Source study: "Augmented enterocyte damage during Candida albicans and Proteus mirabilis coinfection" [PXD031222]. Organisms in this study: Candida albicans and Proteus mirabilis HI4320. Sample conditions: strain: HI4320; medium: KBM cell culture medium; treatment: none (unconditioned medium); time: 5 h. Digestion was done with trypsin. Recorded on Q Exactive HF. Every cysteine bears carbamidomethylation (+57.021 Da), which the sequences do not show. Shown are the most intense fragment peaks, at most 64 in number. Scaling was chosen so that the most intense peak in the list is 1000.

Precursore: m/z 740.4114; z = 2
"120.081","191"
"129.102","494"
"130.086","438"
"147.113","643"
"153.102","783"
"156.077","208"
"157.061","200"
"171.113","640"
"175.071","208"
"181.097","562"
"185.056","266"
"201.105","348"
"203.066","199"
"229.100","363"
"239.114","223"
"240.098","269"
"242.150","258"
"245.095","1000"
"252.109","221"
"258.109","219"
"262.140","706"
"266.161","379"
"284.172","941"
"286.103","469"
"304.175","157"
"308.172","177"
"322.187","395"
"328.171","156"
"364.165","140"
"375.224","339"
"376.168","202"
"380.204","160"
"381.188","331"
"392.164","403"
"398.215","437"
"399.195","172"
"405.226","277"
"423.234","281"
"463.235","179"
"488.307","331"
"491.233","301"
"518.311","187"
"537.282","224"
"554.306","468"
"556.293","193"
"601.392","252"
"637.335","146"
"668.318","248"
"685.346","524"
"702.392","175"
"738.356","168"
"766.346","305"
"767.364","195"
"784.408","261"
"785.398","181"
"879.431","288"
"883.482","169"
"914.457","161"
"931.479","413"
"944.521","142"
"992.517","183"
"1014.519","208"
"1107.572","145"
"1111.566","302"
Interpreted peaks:
y1 +K 147.113
y2 +D 262.140
y3 +L 375.224
y4 +L 488.307
y5 +I 601.392
b2 +LG 171.113
b3 +A 242.150
b8 766.346
b9 +I 879.431
b10 +I 992.517
y1-H2O 129.102
y1-NH3 130.086
b2-H2O 153.102
a8 738.356
internal-GAE-H2O 240.098
internal-GAE 258.109
internal-GHI 308.172
Likeliest peptide: LGAENSGHIILLDK 0.99
Formula: C65H110N18O21
Calculated mass: 1478.8093 Da
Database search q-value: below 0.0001
Protein: Phosphoglucosamine mutase (glmM, B4F2B5)
Location: 322-335
Organism: Proteus mirabilis
Precursor neutral mass: 1478.808 Da
Residues the ladder does not order: L1-G2, E4-H8
Likely interfering peptide: DSTPM[+15.9949]FVMGVNHK [z=2] - b2 203.066, y2 284.172, y3 398.215, y5 554.306, y6 685.346, y7 784.408, y8 931.479